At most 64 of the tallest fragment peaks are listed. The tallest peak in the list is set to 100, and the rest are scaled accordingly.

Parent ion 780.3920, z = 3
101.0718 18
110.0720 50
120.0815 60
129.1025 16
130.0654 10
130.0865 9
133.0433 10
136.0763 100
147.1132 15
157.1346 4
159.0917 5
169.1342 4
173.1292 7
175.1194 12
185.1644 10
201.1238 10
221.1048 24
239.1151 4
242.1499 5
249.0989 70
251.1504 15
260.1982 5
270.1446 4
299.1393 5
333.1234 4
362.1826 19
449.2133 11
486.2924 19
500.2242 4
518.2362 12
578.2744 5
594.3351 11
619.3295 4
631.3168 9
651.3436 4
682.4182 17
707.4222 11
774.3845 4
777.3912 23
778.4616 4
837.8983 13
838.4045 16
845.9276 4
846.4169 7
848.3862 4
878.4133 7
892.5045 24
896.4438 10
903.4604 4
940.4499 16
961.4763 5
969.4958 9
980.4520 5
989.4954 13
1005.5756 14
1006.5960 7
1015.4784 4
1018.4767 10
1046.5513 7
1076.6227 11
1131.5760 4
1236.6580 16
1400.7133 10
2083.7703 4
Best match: (pyro)-QHLSSLQYYC(cam)ALNALQYRK
Conf.: confident
Runners-up: none in contention
Monoisotopic mass: 2338.1528 Da; Mass error: +0.6 ppm; Explained intensity: 64%; From protein: DCC-interacting protein 13-beta (APPL2, Q8NEU8); Taxon: Homo sapiens
Matched peaks:
147.1132 → y1 +K
594.3351 → y4 +QYR
707.4222 → y5 +L
778.4616 → y6 +A
892.5045 → y7 +N
1005.5756 → y8 +L
1076.6227 → y9 +A
1236.6580 → y10 +C(cam)
845.9276 → y13^2+ +QYY
989.4954 → y16^2+ +SSL
249.0989 → b2 +(pyro)-QH
362.1826 → b3 +L
449.2133 → b4 +S
777.3912 → b7 +SLQ
940.4499 → b8 +Y
129.1025 → y1-H2O
130.0865 → y1-NH3
518.2362 → b5-H2O
631.3168 → b6-H2O
221.1048 → a2
774.3845 → precursor-H2O^3+
173.1292 → int. LS-CO
201.1238 → int. LS
242.1499 → int. LQ
251.1504 → int. HL
101.0718 → immonium Q
110.0720 → immonium H
133.0433 → immonium C(cam)
136.0763 → immonium Y

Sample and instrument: The analysed material came from Homo sapiens. Sample details: material: cells; extract: HLA class I bound peptides (immunoprecipitation); fraction: SCX fraction 3. Fragmentation by HCD.